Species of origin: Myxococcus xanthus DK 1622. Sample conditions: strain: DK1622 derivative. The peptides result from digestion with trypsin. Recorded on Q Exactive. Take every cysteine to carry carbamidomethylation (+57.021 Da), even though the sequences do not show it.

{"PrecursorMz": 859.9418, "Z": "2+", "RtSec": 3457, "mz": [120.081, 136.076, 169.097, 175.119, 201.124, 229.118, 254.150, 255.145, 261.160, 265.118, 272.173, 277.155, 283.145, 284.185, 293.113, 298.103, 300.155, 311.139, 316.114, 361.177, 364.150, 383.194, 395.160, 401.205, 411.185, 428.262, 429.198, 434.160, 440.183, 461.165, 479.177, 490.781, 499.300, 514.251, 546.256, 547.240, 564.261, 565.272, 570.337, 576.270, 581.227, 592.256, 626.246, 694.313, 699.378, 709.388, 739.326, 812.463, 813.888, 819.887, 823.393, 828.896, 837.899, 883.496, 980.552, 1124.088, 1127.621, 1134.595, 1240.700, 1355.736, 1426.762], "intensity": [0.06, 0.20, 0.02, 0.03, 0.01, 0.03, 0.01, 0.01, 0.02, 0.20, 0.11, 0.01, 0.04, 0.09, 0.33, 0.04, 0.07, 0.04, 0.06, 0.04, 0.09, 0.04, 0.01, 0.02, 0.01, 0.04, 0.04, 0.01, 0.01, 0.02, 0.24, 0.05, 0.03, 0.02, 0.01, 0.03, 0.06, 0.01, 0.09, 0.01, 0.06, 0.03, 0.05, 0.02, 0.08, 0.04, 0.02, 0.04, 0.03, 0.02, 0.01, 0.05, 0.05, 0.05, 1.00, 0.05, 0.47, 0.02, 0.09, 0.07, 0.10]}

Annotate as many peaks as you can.
y1 +R (175.12), y2 +P (272.17), y4 +GV (428.26), y5 +A (499.30), y6 +A (570.34), y7 +E (699.38), y8 +L (812.46), y9 +A (883.50), y10 +P (980.55), y10^2+ (490.78), y11 +F (1127.62), y12 +I (1240.70), y13 +D (1355.74), y14 +A (1426.76), b2 +YE (293.11), b3 +A (364.15), b4 +D (479.18), b5 +I (592.26), b6 +F (739.33), y2-NH3 (255.15), b4-H2O (461.17), a2 (265.12), int PA (169.10), int DI-CO (201.12), int DI (229.12), int GVP (254.15), int IF (261.16), int EAD-H2O (298.10), int ADI (300.16), int EAD (316.11), int EADI (429.20), imm F (120.08), imm Y (136.08)

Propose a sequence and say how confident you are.
* YEADIFPALEAAGVPR [99%]

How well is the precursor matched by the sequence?
Taking 859.9410 as the calculated m/z, the error equals +0.9 ppm.

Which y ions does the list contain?
y1, y2, y4, y5, y6, y7, y8, y9, y10, y11, y12, y13 and y14.